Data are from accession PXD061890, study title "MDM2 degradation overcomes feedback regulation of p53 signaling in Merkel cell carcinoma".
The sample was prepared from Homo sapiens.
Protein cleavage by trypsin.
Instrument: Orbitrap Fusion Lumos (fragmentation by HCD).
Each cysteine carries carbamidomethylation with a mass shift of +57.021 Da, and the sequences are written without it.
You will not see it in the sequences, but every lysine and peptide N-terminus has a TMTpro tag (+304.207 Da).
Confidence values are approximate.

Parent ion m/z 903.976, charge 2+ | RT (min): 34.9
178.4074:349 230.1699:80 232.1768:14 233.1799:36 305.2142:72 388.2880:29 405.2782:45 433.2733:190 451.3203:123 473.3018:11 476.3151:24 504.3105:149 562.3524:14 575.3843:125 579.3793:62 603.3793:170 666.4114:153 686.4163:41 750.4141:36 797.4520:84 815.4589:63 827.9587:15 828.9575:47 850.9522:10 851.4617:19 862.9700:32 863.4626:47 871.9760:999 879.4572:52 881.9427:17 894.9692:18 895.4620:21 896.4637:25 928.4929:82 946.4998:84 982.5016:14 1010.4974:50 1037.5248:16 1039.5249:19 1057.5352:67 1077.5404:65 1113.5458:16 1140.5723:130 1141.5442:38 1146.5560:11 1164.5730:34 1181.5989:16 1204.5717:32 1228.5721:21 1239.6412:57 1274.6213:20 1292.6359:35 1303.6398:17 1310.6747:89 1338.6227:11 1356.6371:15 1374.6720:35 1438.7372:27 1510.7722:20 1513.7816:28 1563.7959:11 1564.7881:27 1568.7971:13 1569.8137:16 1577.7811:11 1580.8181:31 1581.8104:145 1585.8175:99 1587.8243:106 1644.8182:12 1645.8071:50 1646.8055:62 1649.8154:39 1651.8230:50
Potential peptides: {"QAVM(+15.99)EMMSQK": "99%"}
Modified residues: oxidation on M4
Molecular formula: C63[13C]14H133N15[15N]4O23S3
Intensity explained: 69%
Bond coverage: 9 of 9
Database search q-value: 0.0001
Precursor neutral mass: 1805.937 Da
Order taken from the database: none
Fragment assignments: 451.3203 [y1]; 579.3793 [y2]; 666.4114 [y3]; 797.4520 [y4]; 928.4929 [y5]; 1057.5352 [y6]; 1204.5717 [y7]; 1303.6398 [y8]; 1374.6720 [y9]; 433.2733 [b1]; 504.3105 [b2]; 603.3793 [b3]; 750.4141 [b4]; 879.4572 [b5]; 1010.4974 [b6]; 1141.5442 [b7]; 1228.5721 [b8]; 1356.6371 [b9]; 562.3524 [y2-NH3]; 1039.5249 [y6-H2O]; 1140.5723 [y7-CH4SO]; 1239.6412 [y8-CH4SO]; 1310.6747 [y9-CH4SO]; 686.4163 [b4-CH4SO]; 815.4589 [b5-CH4SO]; 946.4998 [b6-CH4SO]; 1077.5404 [b7-CH4SO]; 1164.5730 [b8-CH4SO]; 1292.6359 [b9-CH4SO]; 1338.6227 [b9-H2O]; 405.2782 [a1]; 476.3151 [a2]; 575.3843 [a3]; 851.4617 [a5]; 982.5016 [a6]; 1113.5458 [a7]; 871.9760 [prec-CH4SO++]; 894.9692 [prec-H2O++]; 895.4620 [prec-NH3++]; 305.2142 [intact tag]